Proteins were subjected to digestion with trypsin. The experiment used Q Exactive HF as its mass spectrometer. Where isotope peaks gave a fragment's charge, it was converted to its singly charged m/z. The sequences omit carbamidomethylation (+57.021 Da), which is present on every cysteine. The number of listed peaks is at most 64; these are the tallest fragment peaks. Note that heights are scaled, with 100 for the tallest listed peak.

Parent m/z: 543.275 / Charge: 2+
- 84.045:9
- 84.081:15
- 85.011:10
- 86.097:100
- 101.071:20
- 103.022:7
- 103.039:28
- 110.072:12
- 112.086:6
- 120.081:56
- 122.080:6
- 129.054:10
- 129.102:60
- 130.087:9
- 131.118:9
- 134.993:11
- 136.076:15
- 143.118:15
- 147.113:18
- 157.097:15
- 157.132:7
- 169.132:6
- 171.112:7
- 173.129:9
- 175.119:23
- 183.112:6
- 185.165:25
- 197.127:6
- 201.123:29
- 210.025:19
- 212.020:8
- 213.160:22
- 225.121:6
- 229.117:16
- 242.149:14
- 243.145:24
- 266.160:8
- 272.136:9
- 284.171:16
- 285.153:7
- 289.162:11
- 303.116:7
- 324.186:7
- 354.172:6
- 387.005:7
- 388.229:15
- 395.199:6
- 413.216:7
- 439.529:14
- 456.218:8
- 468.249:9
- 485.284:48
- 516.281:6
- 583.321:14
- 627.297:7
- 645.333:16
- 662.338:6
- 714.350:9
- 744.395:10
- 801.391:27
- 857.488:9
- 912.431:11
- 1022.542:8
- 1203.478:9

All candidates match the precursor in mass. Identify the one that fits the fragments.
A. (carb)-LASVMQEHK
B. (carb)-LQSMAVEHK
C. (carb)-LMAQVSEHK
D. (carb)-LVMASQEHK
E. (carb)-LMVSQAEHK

The answer is B, (carb)-LQSMAVEHK. b and y ions with a match: 4 for A, 8 for B, 4 for C, 4 for D and 4 for E.

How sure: fairly confident, 90%
Fragment ions: 86.10: Imm-L/I, 129.10: a1, 801.39: y7, 101.07: Imm-Q, 147.11: y1, 284.17: y2, 157.10: b1, 84.08: Imm-K-NH3, 583.32: y5, 110.07: Imm-H, 912.43: y8-NH3, 84.05: Imm-E-H2O, 714.35: y6, 130.09: y1-NH3, 266.16: y2-H2O, 456.22: y8-H2O²⁺, 285.15: b2, 413.22: y3, 354.17: b3-H2O, 395.20: y3-H2O